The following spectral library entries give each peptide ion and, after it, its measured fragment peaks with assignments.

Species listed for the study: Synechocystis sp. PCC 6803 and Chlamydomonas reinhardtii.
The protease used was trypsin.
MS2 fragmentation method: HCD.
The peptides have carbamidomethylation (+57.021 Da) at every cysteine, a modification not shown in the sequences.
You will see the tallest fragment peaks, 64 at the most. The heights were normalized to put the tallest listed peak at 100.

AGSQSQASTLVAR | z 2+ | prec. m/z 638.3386
(126.218, 3)
(129.065, 14) b2
(145.060, 3) GS internal
(171.077, 4)
(175.119, 11) y1
(181.061, 4)
(198.087, 16) b3-H2O
(199.071, 3)
(215.113, 17)
(216.098, 29) b3
(221.895, 3)
(226.279, 28)
(233.124, 12)
(246.156, 14) y2
(251.366, 3)
(255.108, 3) GSQ-H2O internal
(273.118, 4) GSQ internal
(285.118, 3)
(287.135, 4) SQA internal
(303.684, 3)
(309.119, 4)
(326.145, 12) b4-H2O
(327.130, 7) b4-NH3
(344.156, 5) b4
(345.223, 9) y3
(357.294, 3)
(358.489, 3)
(395.164, 5)
(396.151, 6)
(413.176, 6) b5-H2O
(431.189, 5) b5
(457.756, 5) y9-H2O^2
(458.307, 5) y4
(493.202, 3)
(521.785, 13) y10-H2O^2
(559.355, 7) y5
(565.302, 4) y11-H2O^2
(585.297, 5)
(620.818, 5)
(646.386, 55) y6
(717.422, 82) y7
(828.457, 9) y8-NH3
(845.482, 51) y8
(914.500, 7) y9-H2O
(915.489, 9) y9-NH3
(932.512, 100) y9
(1043.542, 10) y10-NH3
(1060.573, 10) y10
(1204.647, 4)
(1260.130, 3)
ID confidence: 0.99

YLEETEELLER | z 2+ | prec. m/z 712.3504
(132.760, 4)
(136.076, 47) imm(Y)
(213.668, 5)
(226.275, 100)
(249.159, 54) a2
(277.154, 17) b2
(288.395, 5)
(297.236, 5)
(417.245, 8) y3
(423.262, 6)
(437.176, 5)
(500.557, 5)
(530.329, 5) y4
(659.371, 8) y5
(788.414, 11) y6
(889.462, 18) y7
(945.613, 5)
(1018.501, 24) y8
(1129.537, 10) y9-H2O
(1147.542, 50) y9
(1260.608, 9)
ID confidence: 0.99

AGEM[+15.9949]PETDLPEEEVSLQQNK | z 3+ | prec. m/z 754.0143
(122.128, 6)
(129.102, 10) y1-H2O
(130.220, 5)
(160.380, 5)
(162.483, 5)
(169.225, 6)
(181.968, 5)
(199.108, 8)
(202.073, 5)
(202.412, 5)
(209.831, 6)
(226.271, 100)
(226.286, 18)
(227.102, 19)
(258.108, 8) b3
(259.092, 9)
(356.144, 16) PEE internal
(377.200, 5)
(385.241, 6)
(405.142, 9) b4
(405.618, 5)
(407.892, 6)
(410.679, 7)
(443.177, 10) PETD internal
(485.186, 13) PEEE internal
(500.246, 14) y4-NH3
(517.274, 8) y4
(630.354, 16) y5
(650.820, 11) y11^2
(717.386, 41) y6
(816.454, 15) y7
(847.316, 14) b8
(896.396, 7) b9-CH4SO
(937.516, 7)
(942.383, 8) b9-H2O
(945.493, 12) y8
(960.392, 28) b9
(992.235, 6)
(1186.492, 7) b11
(1300.640, 6) y11
(1301.639, 8) y11+i
(1918.368, 8)
ID confidence: 0.99

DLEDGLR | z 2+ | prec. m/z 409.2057
(132.031, 7)
(136.410, 9)
(153.331, 8)
(175.118, 13) y1
(179.584, 8)
(201.123, 100) a2
(226.266, 47)
(226.283, 52)
(229.118, 13) b2
(249.562, 8)
(345.224, 30) y3
(460.251, 24) y4
(514.048, 7)
(558.229, 7)
(571.283, 19) y5-H2O
(589.294, 36) y5
ID confidence: 0.98

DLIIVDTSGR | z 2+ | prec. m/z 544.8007
(120.081, 28)
(132.521, 8)
(136.076, 16)
(153.538, 9)
(175.120, 8) y1
(199.180, 13)
(201.123, 35) a2
(226.270, 100)
(226.285, 32)
(229.118, 39) b2
(240.628, 9)
(263.673, 20)
(266.295, 10)
(319.206, 24)
(332.215, 17)
(336.708, 12)
(342.201, 24) b3
(345.221, 33)
(374.745, 10)
(420.219, 15) y4
(459.799, 9)
(501.820, 11)
(535.247, 14) y5
(615.310, 15)
(634.312, 54) y6
(692.921, 8)
(747.398, 59) y7
(794.234, 9)
(812.438, 9)
(832.533, 12)
(836.475, 9)
(860.482, 14) y8
ID confidence: 0.99